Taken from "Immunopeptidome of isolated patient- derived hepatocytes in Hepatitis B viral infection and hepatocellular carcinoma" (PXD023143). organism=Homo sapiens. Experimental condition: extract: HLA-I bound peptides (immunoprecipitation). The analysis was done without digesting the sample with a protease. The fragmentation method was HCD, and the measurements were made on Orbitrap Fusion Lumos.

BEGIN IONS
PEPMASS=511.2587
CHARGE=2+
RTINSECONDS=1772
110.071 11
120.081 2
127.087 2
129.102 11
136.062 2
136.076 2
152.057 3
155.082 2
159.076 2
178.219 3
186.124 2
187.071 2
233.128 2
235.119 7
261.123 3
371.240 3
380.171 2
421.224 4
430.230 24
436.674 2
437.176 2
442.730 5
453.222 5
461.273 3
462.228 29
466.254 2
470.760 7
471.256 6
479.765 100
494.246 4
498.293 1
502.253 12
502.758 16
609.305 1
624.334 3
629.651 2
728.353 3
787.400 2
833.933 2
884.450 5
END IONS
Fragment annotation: 461.273 is y5, 624.334 is y6 +Y, 787.400 is y7 +Y, 884.450 is y8 +P, 442.730 is y8^2, 235.119 is b2 +HP, 380.171 is b3-H2O, 728.353 is b6-H2O, 502.253 is prec-H2O^2, 110.071 is Imm-H, 136.076 is Imm-Y
Putative peptide: HPYYGKTGV - 0.99
Elemental formula: C48H68N12O13; Explained intensity: 18%; Cleavages seen: 4 of 8; Protein match: Glucoside xylosyltransferase 1 (GXYLT1, Q4G148); Location: 262-270; Order not shown by the fragments: G5-V9